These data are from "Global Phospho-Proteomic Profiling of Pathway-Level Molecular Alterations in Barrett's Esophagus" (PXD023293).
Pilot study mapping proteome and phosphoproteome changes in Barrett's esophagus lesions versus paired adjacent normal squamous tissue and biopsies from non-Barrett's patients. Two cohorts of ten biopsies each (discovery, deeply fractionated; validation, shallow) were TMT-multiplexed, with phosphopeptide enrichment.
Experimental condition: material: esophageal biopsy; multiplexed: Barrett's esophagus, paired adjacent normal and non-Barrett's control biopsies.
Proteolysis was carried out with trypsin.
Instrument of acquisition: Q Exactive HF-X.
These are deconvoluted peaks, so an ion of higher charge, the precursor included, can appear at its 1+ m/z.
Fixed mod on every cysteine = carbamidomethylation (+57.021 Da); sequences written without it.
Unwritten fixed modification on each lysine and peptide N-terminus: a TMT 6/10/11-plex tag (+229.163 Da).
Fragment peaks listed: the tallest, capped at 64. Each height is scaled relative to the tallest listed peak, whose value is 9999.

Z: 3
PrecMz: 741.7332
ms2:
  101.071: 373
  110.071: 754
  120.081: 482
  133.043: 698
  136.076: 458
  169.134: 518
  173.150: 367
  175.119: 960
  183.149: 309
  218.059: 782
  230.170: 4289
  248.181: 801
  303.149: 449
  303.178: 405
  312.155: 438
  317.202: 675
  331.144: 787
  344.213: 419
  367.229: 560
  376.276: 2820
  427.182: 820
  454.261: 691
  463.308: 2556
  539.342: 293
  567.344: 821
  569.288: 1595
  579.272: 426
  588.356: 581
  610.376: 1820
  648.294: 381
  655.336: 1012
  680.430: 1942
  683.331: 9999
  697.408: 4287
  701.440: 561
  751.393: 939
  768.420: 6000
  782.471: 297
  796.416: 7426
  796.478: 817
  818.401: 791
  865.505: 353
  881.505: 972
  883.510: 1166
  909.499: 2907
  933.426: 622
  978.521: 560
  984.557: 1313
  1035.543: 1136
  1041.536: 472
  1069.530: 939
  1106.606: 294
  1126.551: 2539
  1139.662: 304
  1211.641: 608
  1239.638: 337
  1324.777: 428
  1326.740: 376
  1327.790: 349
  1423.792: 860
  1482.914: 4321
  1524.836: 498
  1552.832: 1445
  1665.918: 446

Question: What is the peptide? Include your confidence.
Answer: SHDNIICGITSVSFSK
Confidence: 0.99

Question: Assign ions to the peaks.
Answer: 110.07 is imm H, 120.08 is imm F, 133.04 is imm C(cam), 218.06 is internal-CG, 230.17 is tag ion, 317.20 is b1, 331.14 is internal-ICG, 376.28 is y1, 454.26 is b2, 463.31 is y2, 569.29 is b3, 610.38 is y3, 655.34 is a4, 683.33 is b4, 697.41 is y4, 768.42 is a5, 796.42 is b5, 796.48 is y5, 865.51 is y6-H2O, 881.51 is a6, 883.51 is y6, 909.50 is b6, 984.56 is y7, 1041.54 is a7, 1069.53 is b7, 1126.55 is b8, 1211.64 is a9, 1239.64 is b9

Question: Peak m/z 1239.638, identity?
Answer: The ion b9 gives the peak at m/z 1239.638; it corresponds to the first 9 residues (SHDNIICGI), charge 1+.

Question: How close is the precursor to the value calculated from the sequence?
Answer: Since the calculated m/z is 741.7330, the error works out to +0.3 ppm.

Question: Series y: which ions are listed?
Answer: y1, y2, y3, y4, y5, y6 and y7.